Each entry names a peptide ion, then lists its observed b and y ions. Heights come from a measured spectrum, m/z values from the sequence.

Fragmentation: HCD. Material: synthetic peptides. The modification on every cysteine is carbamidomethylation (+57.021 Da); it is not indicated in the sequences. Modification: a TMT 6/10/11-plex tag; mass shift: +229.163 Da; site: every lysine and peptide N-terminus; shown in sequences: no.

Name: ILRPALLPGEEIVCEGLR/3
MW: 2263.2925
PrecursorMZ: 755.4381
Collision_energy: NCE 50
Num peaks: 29
175.119 903 y1
288.203 55 y2
306.723 150 b3²⁺
343.254 999 b1
345.224 438 y3
355.250 68 b4²⁺
390.768 164 b5²⁺
447.310 123 b6²⁺
456.338 520 b2
474.267 110 y4
503.852 137 b7²⁺
552.379 68 b8²⁺
580.889 123 b9²⁺
612.439 110 b3
634.298 150 y5
645.411 205 b10²⁺
709.492 110 b4
709.932 123 b11²⁺
733.366 137 y6
780.529 82 b5
846.450 110 y7
893.613 82 b6
975.493 41 y8
1006.697 68 b7
1160.772 14 b9
1161.557 68 y10
1258.610 82 y11
1289.814 41 b10
1418.857 27 b11

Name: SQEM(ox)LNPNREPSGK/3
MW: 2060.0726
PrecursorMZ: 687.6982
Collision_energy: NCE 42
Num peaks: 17
309.195 110 y4²⁺
317.202 330 b1
376.276 160 y1
433.297 230 y2
445.261 310 b2
451.766 50 y6²⁺
520.329 250 y3
557.314 230 y8²⁺
574.303 509 b3
614.336 140 y9²⁺
617.382 999 y4
658.335 100 b9²⁺
670.878 100 y10²⁺
721.339 80 b4
746.425 170 y5
834.423 20 b5
1113.621 40 y8

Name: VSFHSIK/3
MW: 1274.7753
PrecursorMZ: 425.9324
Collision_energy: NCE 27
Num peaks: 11
350.703 529 b4²⁺
357.229 180 y4²⁺
376.276 629 y1
394.219 430 b5²⁺
416.271 90 b2
430.763 30 y5²⁺
450.761 30 b6²⁺
489.360 500 y2
563.339 150 b3
576.392 999 y3
700.398 50 b4

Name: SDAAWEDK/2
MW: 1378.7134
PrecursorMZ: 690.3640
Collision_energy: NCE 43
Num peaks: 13
317.202 150 b1
376.276 789 y1
432.229 999 b2
491.303 220 y2
503.266 490 b3
574.303 480 b4
620.345 130 y3
760.383 100 b5
806.425 120 y4
877.462 80 y5
889.425 100 b6
948.499 110 y6
1004.452 140 b7

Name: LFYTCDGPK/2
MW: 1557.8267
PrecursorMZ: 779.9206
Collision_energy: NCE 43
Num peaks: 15
343.254 999 b1
376.276 340 y1
473.328 250 y2
490.323 529 b2
530.350 699 y3
645.377 60 y4
653.386 150 b3
754.434 50 b4
805.408 60 y5
906.455 40 y6
914.464 20 b5
1029.491 100 b6
1069.519 30 y7
1086.513 20 b7
1216.587 20 y8